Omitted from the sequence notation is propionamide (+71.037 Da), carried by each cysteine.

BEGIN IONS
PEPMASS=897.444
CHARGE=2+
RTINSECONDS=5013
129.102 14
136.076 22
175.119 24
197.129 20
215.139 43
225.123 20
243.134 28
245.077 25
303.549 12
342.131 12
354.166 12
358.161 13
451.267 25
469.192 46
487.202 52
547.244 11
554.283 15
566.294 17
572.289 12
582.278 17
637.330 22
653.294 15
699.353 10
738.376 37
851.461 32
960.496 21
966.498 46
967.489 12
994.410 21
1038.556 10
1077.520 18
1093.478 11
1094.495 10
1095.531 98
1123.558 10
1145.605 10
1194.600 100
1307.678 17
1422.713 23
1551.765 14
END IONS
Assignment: EIEDIVEDITADYIR
Posterior probability: 0.99
Modifications: none; Chemical formula: C78H124N18O30; Calculated monoisotopic mass: 1792.8731 Da; Bond coverage: 12 of 14; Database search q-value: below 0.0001; Organism: Bos taurus; Neutral mass: 1792.873 Da; Order not fixed by the main ion series: E1-I2, Y13-I14
Assigned peaks: 175.119: y1; 451.267: y3; 566.294: y4; 637.330: y5; 738.376: y6; 851.461: y7; 966.498: y8; 1095.531: y9; 1194.600: y10; 1307.678: y11; 1422.713: y12; 1551.765: y13; 243.134: b2; 487.202: b4; 699.353: b6; 1077.520: y9-H2O; 225.123: b2-H2O; 354.166: b3-H2O; 469.192: b4-H2O; 582.278: b5-H2O; 215.139: a2; 245.077: internal ED; 358.161: internal IED; 136.076: imm(Y)
Another precursor seems to contribute: HGEEVTPEDVLSAAMYPDVFAHFK (3+, m/z 897.09): 960.496: y8; 994.410: b9; 1093.478: b10; 1123.558: y9

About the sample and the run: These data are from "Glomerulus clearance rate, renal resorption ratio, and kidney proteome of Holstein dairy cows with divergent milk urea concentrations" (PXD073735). Sampled organism(s): Bos taurus. Experimental condition: strain: German Holstein; material: kidney cortex and medulla; medium: total mixed ration, 15% crude protein. Enzyme: trypsin. Instrument used: Q Exactive HF.